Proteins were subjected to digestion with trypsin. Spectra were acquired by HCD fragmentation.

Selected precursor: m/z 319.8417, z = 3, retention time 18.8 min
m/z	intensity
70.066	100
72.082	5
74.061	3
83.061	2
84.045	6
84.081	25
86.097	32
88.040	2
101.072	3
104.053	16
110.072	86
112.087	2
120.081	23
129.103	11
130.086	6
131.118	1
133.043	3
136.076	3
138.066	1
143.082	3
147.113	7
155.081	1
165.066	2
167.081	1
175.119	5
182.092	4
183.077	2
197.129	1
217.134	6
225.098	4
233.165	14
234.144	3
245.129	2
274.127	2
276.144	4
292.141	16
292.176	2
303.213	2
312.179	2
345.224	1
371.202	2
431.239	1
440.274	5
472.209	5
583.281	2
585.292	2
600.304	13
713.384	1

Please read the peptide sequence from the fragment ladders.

The 3+ precursor ion, m/z 319.8417, has neutral mass 956.503 Da.

The y ions, taken from the C-terminus, build up from water plus a proton (19.018):
y1 147.113: +128.095 = K
y2 303.213: +156.100 = R
y3 440.274: +137.061 = H
y4 600.304: +160.030 = C(+57.02)
y5 713.384: +113.080 = L/I
The whole peptide (MH+) lies 244.13 above the last y ion, matching a gap that fits F + P, or L/I + M (order open)

So far the sequence reads [244.13 Da]LC(cam)HRK, with masses in place of the unread parts. Mass does not tell L from I, so L stands for either.

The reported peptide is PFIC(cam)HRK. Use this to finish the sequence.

- PF: calculated 244.121, observed 244.13
The peptide's calculated mass is 956.501 Da.

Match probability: 95%
Ions assigned: [(147.113, "y1"), (74.061, "y1 2+"), (303.213, "y2"), (440.274, "y3"), (600.304, "y4"), (713.384, "y5"), (245.129, "b2"), (129.103, "y1-H2O"), (130.086, "y1-NH3"), (583.281, "y4-NH3"), (292.141, "y4-NH3 2+"), (217.134, "a2"), (70.066, "P immonium"), (84.081, "K-NH3 immonium"), (86.097, "L/I immonium"), (110.072, "H immonium"), (112.087, "R-NH3 immonium"), (120.081, "F immonium"), (133.043, "C(cam) immonium")]